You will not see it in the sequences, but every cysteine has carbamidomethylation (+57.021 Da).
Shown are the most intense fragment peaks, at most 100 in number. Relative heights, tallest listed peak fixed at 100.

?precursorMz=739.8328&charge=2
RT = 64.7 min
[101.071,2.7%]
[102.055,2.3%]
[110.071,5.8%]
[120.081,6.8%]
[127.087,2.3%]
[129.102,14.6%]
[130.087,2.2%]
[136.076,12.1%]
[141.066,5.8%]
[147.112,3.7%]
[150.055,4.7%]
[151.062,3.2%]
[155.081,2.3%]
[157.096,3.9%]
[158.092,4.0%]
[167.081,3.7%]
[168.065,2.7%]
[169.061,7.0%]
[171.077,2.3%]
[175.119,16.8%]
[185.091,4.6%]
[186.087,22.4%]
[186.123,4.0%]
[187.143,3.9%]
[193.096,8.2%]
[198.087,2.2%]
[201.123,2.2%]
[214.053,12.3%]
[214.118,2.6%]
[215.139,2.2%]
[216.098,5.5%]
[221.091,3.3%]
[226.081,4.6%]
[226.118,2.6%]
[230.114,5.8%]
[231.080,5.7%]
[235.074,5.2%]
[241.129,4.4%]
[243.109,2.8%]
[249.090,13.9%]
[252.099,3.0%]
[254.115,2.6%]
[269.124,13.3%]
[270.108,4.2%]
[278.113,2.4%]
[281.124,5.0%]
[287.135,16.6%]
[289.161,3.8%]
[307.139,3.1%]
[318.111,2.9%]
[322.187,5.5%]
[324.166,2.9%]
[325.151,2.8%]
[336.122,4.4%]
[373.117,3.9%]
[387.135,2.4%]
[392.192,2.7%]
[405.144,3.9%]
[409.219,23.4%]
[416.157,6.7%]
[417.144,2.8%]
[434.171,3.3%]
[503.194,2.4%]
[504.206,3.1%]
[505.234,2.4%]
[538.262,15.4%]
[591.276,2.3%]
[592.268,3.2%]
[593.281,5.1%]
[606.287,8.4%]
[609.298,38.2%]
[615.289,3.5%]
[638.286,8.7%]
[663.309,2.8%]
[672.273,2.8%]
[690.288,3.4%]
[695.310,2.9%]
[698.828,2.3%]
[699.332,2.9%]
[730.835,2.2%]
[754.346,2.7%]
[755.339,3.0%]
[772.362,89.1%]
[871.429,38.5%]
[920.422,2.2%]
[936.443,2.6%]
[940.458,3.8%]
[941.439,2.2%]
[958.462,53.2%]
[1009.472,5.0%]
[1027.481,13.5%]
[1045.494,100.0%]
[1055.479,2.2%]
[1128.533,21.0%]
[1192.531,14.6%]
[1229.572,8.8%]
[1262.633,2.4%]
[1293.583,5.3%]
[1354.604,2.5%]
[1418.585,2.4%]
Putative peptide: ANTM(ox)SSVYAESFR
Assignment confidence: high, 99%
Other candidates: none in contention
Elemental formula: C62H95N17O23S
Calculated mass: 1477.6507 Da
Matched intensity: 74%
Bonds covered: 11 of 12
Protein's organism: Mus musculus
Observed mass: 1477.651 Da
Ion assignments:
Imm-E	102.055
Imm-F	120.081
Imm-Y	136.076
a2	158.092
b2-17	169.061
y1	175.119
b2	186.087
int(NT-18)	198.087
int(NT)	216.098
int(TM(ox)-18)	231.080
int(M(ox)S)	235.074
int(TM(ox))	249.090
b3-18	269.124
b3-17	270.108
b3	287.135
int(TM(ox)S-18)	318.111
y2	322.187
int(TM(ox)S)	336.122
y3-17	392.192
y3	409.219
b4-18	416.157
b4-17	417.144
b4	434.171
b5-18	503.194
y4	538.262
y5-17	592.268
y5	609.298
y11-18(2+)	638.286
y12-18(2+)	695.310
y6-18	754.346
y6-17	755.339
y6	772.362
y7	871.429
y8-18	940.458
y8-17	941.439
y8	958.462
y9-18	1027.481
y9	1045.494
y10-64	1128.533
y10	1192.531
y11-64	1229.572
y11	1293.583

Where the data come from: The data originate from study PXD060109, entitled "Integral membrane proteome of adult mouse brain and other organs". The sample originates from Mus musculus. Conditions of this sample: genotype: wild type; material: spleen; extract: integral membrane fraction (carbonate-extracted); time: adult. Proteins were cut into peptides with trypsin.